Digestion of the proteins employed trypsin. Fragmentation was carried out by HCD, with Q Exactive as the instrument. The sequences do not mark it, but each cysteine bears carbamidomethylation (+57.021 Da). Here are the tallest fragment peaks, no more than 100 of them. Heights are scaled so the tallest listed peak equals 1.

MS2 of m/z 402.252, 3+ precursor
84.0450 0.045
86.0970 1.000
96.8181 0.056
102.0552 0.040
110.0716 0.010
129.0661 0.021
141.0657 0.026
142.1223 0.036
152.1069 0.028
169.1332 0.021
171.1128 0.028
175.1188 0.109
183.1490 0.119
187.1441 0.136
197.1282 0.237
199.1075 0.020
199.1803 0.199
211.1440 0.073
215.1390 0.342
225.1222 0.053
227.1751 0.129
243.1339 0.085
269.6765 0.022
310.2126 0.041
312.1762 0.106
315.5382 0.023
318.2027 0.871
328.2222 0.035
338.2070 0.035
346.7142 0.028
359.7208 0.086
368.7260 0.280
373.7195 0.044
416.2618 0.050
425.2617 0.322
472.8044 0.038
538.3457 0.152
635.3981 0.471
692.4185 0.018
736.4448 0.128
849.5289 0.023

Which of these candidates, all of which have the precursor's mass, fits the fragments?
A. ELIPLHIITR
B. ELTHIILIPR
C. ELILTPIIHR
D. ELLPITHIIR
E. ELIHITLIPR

C fits best. The b and y ions that match come to 5 for A, 3 for B, 11 for C, 6 for D and 5 for E.

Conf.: confident, 99%
Labelled peaks: {"84.05": "immonium E-H2O", "86.10": "immonium L/I", "102.06": "a1", "110.07": "immonium H", "171.11": "int(TP-CO)", "175.12": "y1", "183.15": "int(PI-CO)", "199.11": "int(TP)", "199.18": "int(LI-CO)", "211.14": "int(PI)", "215.14": "a2", "225.12": "b2-H2O", "227.18": "int(LI)", "243.13": "b2", "269.68": "y4^2", "312.18": "y2", "318.20": "y5^2", "328.22": "a3", "338.21": "b3-H2O", "359.72": "y6-H2O^2", "368.73": "y6^2", "416.26": "y7-H2O^2", "425.26": "y3", "472.80": "y8-H2O^2", "538.35": "y4", "635.40": "y5", "736.44": "y6", "849.53": "y7"}